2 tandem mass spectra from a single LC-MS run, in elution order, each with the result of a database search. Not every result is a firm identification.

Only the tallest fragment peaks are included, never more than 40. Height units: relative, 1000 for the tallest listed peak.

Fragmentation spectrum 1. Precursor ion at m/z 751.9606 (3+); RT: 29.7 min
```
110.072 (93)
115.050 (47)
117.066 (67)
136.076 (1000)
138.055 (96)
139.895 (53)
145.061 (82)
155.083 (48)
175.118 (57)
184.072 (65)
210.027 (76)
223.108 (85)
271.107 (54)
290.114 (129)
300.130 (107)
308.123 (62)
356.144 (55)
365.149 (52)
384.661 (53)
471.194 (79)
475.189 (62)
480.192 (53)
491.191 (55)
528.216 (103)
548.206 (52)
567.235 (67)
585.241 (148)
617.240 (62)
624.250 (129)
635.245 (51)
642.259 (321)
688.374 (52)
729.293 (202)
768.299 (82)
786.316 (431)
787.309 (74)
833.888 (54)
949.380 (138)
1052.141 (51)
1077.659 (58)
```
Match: GSYGSGGSSYGSGGGSYGSGGGGGGHGS [0.90]
Mass error: +0.4 ppm | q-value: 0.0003 | Taxon: Homo sapiens | Measured neutral mass: 2252.860 Da
Annotated peaks:
300.13: y3
471.19: y6
528.22: y7
585.24: y8
642.26: y9
729.29: y10
786.32: y11
949.38: y12
475.19: y12^2
145.06: b2
308.12: b3
365.15: b4
567.24: y8-18
624.25: y9-18
356.14: y10-18^2
768.30: y11-18
384.66: y11-18^2
290.11: b3-18
491.19: b6-18
548.21: b7-18
635.25: b8-18
117.07: a2
115.05: int(GG)
110.07: imm(H)
136.08: imm(Y)

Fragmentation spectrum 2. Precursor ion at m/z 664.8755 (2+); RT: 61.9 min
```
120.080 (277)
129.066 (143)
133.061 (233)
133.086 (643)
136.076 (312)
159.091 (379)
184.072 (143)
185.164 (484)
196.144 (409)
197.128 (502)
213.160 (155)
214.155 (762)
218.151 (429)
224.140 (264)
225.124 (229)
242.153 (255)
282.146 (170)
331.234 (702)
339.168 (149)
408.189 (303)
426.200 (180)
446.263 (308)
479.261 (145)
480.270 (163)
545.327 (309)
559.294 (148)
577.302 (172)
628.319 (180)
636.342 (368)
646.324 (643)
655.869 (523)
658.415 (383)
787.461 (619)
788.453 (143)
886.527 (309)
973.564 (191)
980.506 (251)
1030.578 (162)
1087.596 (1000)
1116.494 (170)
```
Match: none found
Measured neutral mass: 1327.736 Da

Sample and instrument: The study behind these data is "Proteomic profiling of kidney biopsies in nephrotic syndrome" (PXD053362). The sample derives from Homo sapiens. Conditions of this sample: material: laser-microdissected kidney biopsy tissue (FFPE); clinical group: idiopathic nephrotic syndrome. The proteins had been digested by trypsin. Instrument used: Orbitrap Exploris 480. Fragmentation used: HCD.